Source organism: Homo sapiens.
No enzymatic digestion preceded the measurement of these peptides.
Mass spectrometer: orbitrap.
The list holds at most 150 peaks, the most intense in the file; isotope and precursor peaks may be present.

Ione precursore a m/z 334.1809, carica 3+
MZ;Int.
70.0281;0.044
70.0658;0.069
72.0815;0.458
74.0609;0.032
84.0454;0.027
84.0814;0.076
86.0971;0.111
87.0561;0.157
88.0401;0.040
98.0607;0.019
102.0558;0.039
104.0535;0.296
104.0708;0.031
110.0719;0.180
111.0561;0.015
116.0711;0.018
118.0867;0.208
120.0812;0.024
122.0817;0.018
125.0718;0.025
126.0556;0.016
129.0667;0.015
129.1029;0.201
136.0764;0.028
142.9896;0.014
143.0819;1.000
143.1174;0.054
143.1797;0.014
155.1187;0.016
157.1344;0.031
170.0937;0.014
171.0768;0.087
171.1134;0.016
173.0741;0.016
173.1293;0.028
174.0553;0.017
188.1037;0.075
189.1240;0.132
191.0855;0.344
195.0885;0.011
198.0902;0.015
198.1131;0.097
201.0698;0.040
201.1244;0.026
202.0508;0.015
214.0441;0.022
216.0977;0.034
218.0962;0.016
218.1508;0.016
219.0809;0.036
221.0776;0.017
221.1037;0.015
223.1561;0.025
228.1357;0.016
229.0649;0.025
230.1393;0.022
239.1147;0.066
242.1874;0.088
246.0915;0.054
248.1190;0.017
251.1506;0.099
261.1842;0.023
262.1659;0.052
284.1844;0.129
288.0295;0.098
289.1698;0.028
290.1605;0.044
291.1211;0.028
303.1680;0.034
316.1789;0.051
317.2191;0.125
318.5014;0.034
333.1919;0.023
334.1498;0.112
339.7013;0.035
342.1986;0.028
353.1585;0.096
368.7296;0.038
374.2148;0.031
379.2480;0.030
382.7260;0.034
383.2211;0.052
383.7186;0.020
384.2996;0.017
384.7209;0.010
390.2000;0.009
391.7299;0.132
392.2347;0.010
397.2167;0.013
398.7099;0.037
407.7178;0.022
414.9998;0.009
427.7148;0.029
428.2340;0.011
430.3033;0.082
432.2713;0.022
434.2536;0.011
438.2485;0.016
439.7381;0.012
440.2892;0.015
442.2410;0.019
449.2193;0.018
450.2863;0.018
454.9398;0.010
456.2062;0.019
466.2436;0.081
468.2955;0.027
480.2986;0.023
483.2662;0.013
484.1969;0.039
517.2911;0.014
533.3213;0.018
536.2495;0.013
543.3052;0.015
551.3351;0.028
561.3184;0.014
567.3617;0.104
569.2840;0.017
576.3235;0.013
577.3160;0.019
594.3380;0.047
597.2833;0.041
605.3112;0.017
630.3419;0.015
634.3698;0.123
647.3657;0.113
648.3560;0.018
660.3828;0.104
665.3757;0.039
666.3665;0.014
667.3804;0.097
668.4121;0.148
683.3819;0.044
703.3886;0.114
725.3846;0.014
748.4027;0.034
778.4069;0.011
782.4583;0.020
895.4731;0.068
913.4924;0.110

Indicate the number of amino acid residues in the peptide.
Residues: 9.

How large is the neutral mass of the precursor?
999.521 Da, which is the difference m/z − 1.00728 multiplied by 3.

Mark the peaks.
118.09 y_1 +V, 189.12 y_2 +A, 317.22 y_3 +K, 430.30 y_4 +L, 567.36 y_5 +H, 284.18 y_5^2+, 668.41 y_6 +T, 782.46 y_7 +N, 391.73 y_7^2+, 913.49 y_8 +M, 219.08 b_2 +SM, 171.11 y_2-18, 382.73 y_7-18^2+, 383.22 y_7-17^2+, 201.07 b_2-18, 191.09 a_2, 353.16 int(NTH), 379.25 int(HLK), 450.29 int(HLKA), 466.24 int(NTHL), 484.20 int(MNTH), 72.08 V immonium, 74.06 T immonium, 84.08 K-17 immonium, 86.10 L/I immonium, 87.06 N immonium, 104.05 M immonium, 110.07 H immonium, 392.23 y_7^2+ 13C

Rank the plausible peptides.
SMNTHLKAV
Reliability: very strong

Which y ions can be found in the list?
y1, y2, y3, y4, y5, y6, y7 and y8.

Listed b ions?
b2.